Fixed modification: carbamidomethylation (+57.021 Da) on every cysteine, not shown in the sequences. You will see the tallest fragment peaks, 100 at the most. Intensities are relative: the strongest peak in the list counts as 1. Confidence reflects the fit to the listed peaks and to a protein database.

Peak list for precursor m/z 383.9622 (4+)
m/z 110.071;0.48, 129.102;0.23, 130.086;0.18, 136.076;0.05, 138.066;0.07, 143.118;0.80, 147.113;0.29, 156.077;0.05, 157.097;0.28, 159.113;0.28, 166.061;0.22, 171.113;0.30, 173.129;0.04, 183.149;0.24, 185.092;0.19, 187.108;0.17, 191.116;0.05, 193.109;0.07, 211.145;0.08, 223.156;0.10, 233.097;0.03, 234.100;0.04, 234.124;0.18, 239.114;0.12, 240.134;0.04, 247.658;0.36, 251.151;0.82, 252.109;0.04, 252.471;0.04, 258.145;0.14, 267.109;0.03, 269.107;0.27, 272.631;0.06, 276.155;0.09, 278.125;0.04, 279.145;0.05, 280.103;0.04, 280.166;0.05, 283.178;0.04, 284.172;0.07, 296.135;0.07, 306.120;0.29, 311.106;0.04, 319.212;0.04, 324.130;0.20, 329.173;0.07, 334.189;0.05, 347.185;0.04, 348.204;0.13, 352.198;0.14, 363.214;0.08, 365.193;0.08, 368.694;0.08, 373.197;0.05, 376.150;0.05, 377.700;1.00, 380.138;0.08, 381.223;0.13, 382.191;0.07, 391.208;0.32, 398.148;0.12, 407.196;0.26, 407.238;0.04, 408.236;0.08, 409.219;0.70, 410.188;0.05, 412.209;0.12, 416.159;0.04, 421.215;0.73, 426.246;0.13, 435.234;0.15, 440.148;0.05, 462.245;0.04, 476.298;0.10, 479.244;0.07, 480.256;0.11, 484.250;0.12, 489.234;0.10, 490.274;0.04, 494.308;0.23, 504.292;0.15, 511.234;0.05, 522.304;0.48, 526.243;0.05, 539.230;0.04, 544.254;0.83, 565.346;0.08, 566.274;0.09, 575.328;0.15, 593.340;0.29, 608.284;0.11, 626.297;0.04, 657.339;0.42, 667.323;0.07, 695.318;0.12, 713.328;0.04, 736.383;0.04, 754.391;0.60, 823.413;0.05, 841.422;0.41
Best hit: IHTGIAVSPIHMEK
Probability: 99%
Mods: none | Calculated monoisotopic mass: 1531.8181 Da | Share of listed intensity explained: 78% | Bond coverage: 12 of 13 | Organism: Dehalobacter restrictus | Order not fixed by the main ion series: I1-H2
Annotation:
ion	m/z
Imm-H	110.07
y1-H2O	129.10
y1-NH3	130.09
GI-CO internal	143.12
y1	147.11
SP-CO internal	157.10
VS-CO internal	159.11
GI internal	171.11
PI-CO internal	183.15
SP internal	185.09
VS internal	187.11
PI internal	211.15
a2	223.16
HT internal	239.11
b2	251.15
y2-H2O	258.15
HM internal	269.11
y4²⁺	272.63
y2	276.16
HTG-H2O internal	278.13
HTG internal	296.14
y5²⁺	329.17
b3-H2O	334.19
PIH internal	348.20
b3	352.20
y6-H2O²⁺	368.69
y6²⁺	377.70
HME-H2O internal	380.14
a4	381.22
IHM internal	382.19
b4-H2O	391.21
HME internal	398.15
y3	407.20
b4	409.22
y7-H2O²⁺	412.21
y7²⁺	421.22
SPIH internal	435.23
PIHM internal	479.24
a5	494.31
b5-H2O	504.29
IHME internal	511.23
b5	522.30
y4-H2O	526.24
y4	544.25
a6	565.35
b6-H2O	575.33
b6	593.34
PIHME internal	608.28
y5	657.34
y6-H2O	736.38
y6	754.39
y7-H2O	823.41
y7	841.42

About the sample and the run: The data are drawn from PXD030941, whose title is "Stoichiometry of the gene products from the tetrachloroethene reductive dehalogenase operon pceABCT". The sample was prepared from Dehalobacter restrictus. For digestion, trypsin was used. Acquisition: HCD on Orbitrap Exploris 480.